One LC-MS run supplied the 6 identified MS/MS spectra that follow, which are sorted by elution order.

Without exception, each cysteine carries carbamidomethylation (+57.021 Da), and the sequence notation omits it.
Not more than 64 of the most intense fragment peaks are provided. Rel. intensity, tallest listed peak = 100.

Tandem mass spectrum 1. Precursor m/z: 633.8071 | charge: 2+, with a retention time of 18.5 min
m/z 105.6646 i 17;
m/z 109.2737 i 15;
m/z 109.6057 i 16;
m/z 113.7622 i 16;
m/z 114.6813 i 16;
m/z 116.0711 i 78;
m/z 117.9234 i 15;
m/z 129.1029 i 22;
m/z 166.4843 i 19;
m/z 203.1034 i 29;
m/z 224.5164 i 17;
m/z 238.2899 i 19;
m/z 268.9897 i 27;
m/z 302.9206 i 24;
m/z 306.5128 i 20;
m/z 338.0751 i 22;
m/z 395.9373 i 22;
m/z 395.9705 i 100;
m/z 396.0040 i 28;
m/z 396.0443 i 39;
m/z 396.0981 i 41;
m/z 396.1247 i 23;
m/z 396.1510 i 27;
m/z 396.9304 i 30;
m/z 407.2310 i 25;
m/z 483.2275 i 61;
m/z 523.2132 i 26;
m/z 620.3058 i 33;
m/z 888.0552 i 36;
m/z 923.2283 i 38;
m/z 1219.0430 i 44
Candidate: KNNEHVQDVSP (confidence 0.90)
Elemental formula: C52H83N17O20 | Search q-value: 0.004 | Neutral mass: 1265.600 Da | Order not shown by the fragments: K1-D8
Marked peaks: y1 (116.0711) | y2 (203.1034) | b8^2 (483.2275)

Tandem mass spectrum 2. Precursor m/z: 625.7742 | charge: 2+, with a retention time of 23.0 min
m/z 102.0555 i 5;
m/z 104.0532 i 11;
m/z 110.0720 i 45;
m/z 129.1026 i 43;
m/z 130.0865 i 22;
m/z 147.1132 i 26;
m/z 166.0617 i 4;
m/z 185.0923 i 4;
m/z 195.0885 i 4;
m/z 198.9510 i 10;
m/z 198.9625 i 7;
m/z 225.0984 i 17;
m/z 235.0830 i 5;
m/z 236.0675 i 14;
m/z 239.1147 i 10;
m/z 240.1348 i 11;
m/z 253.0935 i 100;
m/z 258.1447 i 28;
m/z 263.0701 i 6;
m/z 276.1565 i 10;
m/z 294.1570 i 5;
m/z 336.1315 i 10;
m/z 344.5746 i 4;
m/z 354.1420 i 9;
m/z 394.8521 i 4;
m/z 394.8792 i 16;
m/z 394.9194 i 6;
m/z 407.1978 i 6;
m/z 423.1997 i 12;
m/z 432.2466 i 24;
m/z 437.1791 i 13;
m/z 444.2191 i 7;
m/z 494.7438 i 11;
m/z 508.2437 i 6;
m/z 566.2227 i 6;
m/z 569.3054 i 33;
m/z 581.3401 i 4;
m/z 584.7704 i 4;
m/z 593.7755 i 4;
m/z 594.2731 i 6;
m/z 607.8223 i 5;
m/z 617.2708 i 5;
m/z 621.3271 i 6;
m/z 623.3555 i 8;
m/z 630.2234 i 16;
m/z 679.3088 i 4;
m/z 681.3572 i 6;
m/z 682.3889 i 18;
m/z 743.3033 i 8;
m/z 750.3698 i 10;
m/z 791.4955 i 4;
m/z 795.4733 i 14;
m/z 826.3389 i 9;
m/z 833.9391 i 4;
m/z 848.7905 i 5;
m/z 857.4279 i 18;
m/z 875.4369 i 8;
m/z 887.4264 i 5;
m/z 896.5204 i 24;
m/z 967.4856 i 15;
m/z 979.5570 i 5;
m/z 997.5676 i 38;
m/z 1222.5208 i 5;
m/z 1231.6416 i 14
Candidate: M(ox)DTHEITMEK (confidence 0.99)
Elemental formula: C50H83N13O20S2 | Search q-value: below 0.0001 | Neutral mass: 1249.534 Da | Order not shown by the fragments: M1-D2
Marked peaks: imm(E) (102.0555) | imm(M) (104.0532) | imm(H) (110.0720) | y1-H2O (129.1026) | y1-NH3 (130.0865) | y1 (147.1132) | y2-H2O (258.1447) | b2 (263.0701) | y2 (276.1565) | y3 (407.1978) | b4-CH4SO (437.1791) | y7^2 (444.2191) | y8^2 (494.7438) | y4 (508.2437) | b5-CH4SO (566.2227) | p-CH4SO^2 (593.7755) | y5 (621.3271) | b5 (630.2234) | b6-CH4SO (679.3088) | b6 (743.3033) | y6 (750.3698) | b7-H2O (826.3389) | y7 (887.4264)
Likely interfering peptide: DHTTIIHGVEK, 2+, precursor 625.33. Ions: b2 (253.0935) | b3 (354.1420) | y4 (432.2466) | y5 (569.3054) | b6 (681.3572) | y6 (682.3889) | y7 (795.4733) | b8 (875.4369) | y8 (896.5204) | y9 (997.5676)

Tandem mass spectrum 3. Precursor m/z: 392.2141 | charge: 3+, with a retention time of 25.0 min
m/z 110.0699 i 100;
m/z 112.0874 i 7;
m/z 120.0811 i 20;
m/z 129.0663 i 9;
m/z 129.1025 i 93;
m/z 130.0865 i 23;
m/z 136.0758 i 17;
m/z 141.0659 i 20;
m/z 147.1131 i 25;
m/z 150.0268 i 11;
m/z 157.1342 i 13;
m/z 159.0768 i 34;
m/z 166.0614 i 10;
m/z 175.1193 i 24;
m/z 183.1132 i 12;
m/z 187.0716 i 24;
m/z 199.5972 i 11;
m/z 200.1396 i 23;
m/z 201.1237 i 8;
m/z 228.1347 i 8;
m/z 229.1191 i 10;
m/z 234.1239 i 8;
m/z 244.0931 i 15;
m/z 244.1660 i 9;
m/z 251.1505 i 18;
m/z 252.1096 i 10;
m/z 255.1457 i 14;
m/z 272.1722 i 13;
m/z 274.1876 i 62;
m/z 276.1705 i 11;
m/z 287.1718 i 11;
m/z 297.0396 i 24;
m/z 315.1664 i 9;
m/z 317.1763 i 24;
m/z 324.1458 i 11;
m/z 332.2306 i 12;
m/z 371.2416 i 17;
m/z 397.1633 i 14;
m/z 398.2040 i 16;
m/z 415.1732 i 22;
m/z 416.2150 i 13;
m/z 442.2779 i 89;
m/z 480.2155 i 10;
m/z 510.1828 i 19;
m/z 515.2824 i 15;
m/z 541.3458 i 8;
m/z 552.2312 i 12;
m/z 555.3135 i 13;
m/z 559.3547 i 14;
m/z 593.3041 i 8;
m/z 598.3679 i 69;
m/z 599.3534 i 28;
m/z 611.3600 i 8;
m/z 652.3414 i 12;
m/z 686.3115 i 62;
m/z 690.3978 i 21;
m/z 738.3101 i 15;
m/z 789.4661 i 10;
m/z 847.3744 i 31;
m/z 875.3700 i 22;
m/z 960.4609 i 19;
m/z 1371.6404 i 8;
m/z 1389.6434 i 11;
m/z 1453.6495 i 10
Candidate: AGEQVMNIGKK (confidence 0.90)
Elemental formula: C49H87N15O16S | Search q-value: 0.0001 | Neutral mass: 1173.620 Da | Order not shown by the fragments: A1-G2, E3-Q4, N7-I8, G9-K10
Marked peaks: b2 (129.0663) | y1-H2O (129.1025) | y1-NH3 (130.0865) | y1 (147.1131) | y3 (332.2306) | y5 (559.3547) | y6 (690.3978) | y7 (789.4661)

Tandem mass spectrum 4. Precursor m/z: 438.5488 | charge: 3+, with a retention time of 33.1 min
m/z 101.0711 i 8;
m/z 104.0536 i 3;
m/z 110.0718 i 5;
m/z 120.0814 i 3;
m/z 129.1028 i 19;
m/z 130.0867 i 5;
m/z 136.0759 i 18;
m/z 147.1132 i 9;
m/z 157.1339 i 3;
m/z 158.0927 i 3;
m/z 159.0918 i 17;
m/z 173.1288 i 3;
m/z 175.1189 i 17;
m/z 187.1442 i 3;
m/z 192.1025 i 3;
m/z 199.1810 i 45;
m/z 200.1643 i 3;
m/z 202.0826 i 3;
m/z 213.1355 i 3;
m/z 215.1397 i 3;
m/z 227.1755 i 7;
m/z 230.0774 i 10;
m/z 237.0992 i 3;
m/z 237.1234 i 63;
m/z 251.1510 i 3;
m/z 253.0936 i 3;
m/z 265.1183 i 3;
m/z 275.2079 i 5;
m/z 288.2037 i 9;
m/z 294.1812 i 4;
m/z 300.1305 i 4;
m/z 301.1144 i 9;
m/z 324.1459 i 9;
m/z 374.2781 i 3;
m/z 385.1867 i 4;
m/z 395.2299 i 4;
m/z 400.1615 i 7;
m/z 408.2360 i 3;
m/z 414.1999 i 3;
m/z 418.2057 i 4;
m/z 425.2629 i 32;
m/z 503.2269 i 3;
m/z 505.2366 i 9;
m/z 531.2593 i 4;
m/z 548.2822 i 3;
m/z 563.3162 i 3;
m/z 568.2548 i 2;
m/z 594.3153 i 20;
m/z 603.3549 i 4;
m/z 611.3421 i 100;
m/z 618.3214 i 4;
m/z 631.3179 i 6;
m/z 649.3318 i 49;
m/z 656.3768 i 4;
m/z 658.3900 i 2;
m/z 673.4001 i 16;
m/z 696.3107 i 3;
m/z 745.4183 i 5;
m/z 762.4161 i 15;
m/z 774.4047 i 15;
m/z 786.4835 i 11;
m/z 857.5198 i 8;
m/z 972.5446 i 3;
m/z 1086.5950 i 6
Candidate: DHFPAQLSGGER (confidence 0.90)
Elemental formula: C56H84N18O19 | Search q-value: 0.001 | Neutral mass: 1312.625 Da | Order not shown by the fragments: D1-H2, P4-A5, G9-E11
Marked peaks: imm(Q) (101.0711) | imm(H) (110.0718) | imm(F) (120.0814) | y1-NH3 (158.0927) | y1 (175.1189) | b2 (253.0936) | b3 (400.1615) | y4 (418.2057) | y5 (505.2366) | b5 (568.2548) | y6 (618.3214) | b6 (696.3107)
Likely interfering peptide: LINDAINNAVKK, 3+, precursor 438.26. Ions: y1 (147.1132) | b2 (227.1755) | y2 (275.2079) | y3 (374.2781) | y6 (673.4001) | y7 (786.4835) | y8 (857.5198) | y9 (972.5446) | y10 (1086.5950)

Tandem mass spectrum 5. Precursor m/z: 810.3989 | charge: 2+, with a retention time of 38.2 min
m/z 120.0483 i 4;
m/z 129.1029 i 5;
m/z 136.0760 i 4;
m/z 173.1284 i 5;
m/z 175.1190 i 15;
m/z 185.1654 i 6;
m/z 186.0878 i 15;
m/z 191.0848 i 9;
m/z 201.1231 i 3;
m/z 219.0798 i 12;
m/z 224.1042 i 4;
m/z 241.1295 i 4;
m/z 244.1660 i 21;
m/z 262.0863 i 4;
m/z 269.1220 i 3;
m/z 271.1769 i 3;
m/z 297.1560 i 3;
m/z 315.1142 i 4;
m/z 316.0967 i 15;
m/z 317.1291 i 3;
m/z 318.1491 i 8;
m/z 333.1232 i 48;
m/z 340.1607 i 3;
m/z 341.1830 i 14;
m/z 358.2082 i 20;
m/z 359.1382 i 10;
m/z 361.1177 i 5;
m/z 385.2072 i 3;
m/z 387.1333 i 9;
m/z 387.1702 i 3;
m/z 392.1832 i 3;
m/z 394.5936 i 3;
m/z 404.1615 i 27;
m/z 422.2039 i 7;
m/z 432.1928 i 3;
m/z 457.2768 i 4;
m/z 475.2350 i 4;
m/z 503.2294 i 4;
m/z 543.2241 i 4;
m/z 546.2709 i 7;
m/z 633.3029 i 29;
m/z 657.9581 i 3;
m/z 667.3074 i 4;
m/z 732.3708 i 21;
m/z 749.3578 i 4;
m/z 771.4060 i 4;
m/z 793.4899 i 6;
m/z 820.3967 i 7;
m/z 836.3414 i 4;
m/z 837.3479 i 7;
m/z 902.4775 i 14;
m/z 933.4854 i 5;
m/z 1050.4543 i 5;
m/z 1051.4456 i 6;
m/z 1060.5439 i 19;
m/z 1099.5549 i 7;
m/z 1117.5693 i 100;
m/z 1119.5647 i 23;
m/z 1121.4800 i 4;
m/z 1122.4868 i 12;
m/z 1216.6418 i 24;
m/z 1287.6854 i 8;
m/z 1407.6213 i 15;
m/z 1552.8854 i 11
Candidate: ANM(ox)AVGGTGIVSGMNPK (confidence 0.99)
Elemental formula: C66H114N20O23S2 | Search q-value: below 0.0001 | Neutral mass: 1618.783 Da | Order not shown by the fragments: A1-N2, G7-T8, G9-I10, G13-M14, P16-K17
Marked peaks: y1-H2O (129.1029) | b2 (186.0878) | int M(ox)A-CO (191.0848) | int M(ox)A (219.0798) | y2 (244.1660) | int NM(ox) (262.0863) | b3-H2O (315.1142) | b3-NH3 (316.0967) | int M(ox)AV (318.1491) | b3 (333.1232) | b4-CH4SO (340.1607) | y3-NH3 (341.1830) | y3 (358.2082) | b4-NH3 (387.1333) | b4 (404.1615) | int NM(ox)AV (432.1928) | a5 (475.2350) | b5 (503.2294) | b6-NH3 (543.2241) | y5 (546.2709) | y6 (633.3029) | y7 (732.3708) | y9 (902.4775) | y11 (1060.5439) | y12-H2O (1099.5549) | y12 (1117.5693) | y13 (1216.6418) | y14 (1287.6854)

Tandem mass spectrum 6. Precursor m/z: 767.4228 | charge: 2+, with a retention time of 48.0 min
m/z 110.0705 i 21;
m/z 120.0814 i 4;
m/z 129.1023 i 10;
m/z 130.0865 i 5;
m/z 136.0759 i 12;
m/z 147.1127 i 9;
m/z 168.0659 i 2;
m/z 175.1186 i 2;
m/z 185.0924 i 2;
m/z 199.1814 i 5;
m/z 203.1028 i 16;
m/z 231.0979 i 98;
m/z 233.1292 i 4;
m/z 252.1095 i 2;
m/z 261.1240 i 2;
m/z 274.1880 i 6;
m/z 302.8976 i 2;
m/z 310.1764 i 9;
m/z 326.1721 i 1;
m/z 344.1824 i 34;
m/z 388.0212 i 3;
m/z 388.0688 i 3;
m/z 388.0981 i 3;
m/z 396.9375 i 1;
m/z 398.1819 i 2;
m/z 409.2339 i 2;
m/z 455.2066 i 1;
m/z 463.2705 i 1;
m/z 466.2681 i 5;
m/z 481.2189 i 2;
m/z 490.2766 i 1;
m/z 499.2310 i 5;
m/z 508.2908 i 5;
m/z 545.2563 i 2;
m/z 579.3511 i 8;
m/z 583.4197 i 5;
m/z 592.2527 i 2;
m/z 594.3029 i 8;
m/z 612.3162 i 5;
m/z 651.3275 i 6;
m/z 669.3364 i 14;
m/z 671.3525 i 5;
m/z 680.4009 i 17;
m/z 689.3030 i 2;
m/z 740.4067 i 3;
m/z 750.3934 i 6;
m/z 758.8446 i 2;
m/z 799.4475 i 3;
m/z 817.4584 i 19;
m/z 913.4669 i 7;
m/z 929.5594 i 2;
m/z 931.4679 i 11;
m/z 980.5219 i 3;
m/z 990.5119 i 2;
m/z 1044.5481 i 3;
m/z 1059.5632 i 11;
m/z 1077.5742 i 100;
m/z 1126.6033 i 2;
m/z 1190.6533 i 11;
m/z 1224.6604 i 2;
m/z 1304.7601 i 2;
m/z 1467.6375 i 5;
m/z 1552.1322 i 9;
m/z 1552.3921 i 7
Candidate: TEILPYHTLGVYK (confidence 0.99)
Elemental formula: C73H112N16O20 | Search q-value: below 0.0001 | Neutral mass: 1532.831 Da | Order not shown by the fragments: T1-E2, G10-V11
Marked peaks: imm(H) (110.0705) | y1-H2O (129.1023) | y1-NH3 (130.0865) | imm(Y) (136.0759) | y1 (147.1127) | a2 (203.1028) | b2 (231.0979) | int PY-CO (233.1292) | int PY (261.1240) | y2 (310.1764) | b3-H2O (326.1721) | b3 (344.1824) | int PYH (398.1819) | y7^2 (409.2339) | y4 (466.2681) | int PYHT (499.2310) | y5 (579.3511) | int PYHTL (612.3162) | int PYHTLG (669.3364) | y6 (680.4009) | y7-H2O (799.4475) | y7 (817.4584) | y8 (980.5219) | y9-H2O (1059.5632) | y9 (1077.5742) | y10 (1190.6533) | b11 (1224.6604)

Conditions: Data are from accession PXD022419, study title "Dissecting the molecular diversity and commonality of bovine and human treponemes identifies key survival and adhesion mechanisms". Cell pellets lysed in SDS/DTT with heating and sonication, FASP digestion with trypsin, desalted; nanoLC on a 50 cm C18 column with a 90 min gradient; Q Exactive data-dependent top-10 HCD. Experimental condition: organism: Treponema phagedenis; material: cell pellet. The enzyme used for digestion was trypsin. Data acquired on Q Exactive.